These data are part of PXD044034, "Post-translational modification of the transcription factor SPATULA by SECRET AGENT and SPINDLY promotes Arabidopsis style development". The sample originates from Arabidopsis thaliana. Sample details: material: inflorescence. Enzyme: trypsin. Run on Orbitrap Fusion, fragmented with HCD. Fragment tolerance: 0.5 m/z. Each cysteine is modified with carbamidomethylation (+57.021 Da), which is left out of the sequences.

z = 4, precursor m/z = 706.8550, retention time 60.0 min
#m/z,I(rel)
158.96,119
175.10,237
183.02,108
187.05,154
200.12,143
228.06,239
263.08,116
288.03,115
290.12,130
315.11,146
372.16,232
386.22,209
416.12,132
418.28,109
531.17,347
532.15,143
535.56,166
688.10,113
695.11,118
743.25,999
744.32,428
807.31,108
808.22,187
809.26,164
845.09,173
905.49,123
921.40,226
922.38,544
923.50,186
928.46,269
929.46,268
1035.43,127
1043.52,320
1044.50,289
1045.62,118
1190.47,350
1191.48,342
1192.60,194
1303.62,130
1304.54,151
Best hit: LNIGHSNANITGEQALFDGQPDLKDR at M+1 - 0.45; LNIGHSN(deam)ANITGEQALFDGQPDLKDR - 0.25; LNIGHSNAN(deam)ITGEQALFDGQPDLKDR - 0.10
Observed mass: 2823.391 Da (M+1 peak)
Peak assignments (first sequence):
  175.10 y1
  200.12 a2
  228.06 b2
  290.12 y2
  372.16 y6 2+
  418.28 y3
  531.17 y4
  532.15 y4 iso1
  688.10 y12 2+
  743.25 y6
  744.32 y6 iso1
  807.31 b8
  845.09 y15 2+
  921.40 b9
  928.46 y8
  1043.52 y9
  1190.47 y10
  1303.62 y11